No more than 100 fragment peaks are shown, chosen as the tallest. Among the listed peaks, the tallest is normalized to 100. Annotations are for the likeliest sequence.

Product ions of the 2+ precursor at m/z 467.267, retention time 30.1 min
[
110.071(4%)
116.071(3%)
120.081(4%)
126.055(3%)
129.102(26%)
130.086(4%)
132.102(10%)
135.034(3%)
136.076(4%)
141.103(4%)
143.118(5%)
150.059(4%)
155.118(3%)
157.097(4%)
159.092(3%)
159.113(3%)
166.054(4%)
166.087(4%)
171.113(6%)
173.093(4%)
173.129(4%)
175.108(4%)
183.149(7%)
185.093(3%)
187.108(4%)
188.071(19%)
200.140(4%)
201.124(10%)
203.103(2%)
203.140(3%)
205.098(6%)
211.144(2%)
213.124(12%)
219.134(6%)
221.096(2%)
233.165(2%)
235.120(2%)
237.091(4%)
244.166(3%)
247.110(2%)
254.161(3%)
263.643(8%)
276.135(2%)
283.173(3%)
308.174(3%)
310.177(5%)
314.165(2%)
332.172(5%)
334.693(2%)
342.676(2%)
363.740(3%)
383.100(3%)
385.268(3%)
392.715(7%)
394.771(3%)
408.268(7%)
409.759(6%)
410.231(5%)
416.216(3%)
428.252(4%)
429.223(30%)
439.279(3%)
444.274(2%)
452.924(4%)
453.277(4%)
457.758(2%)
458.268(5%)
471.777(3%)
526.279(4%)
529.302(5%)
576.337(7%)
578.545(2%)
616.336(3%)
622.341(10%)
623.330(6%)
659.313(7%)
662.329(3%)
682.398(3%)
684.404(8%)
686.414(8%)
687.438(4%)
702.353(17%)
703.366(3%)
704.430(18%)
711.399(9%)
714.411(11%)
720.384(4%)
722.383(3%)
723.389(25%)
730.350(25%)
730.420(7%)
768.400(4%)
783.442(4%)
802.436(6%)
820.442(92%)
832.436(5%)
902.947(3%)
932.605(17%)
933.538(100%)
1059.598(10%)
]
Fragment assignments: 132.102 = y1 +L, 820.442 = y8, 201.124 = b2 +IS, 416.216 = b4 +SQ, 529.302 = b5 +L, 616.336 = b6 +S, 703.366 = b7 +S, 802.436 = b8 +V, 173.129 = a2, 458.268 = precursor-H2O++
Rank 1: ISSQLSSVL (confidence 98%)
Molecular formula: C40H72N10O15
Monoisotopic mass: 932.5179 Da
Matched intensity: 18%
From protein: Centrosomal protein of 164 kDa (CEP164, Q9UPV0)
Precursor neutral mass: 932.519 Da
Order not shown by the fragments: S3-Q4

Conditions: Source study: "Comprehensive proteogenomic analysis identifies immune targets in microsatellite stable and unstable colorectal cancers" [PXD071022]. The specimen is from Homo sapiens. The workflow contained no protease digestion step. The experiment used Orbitrap Ascend as its mass spectrometer.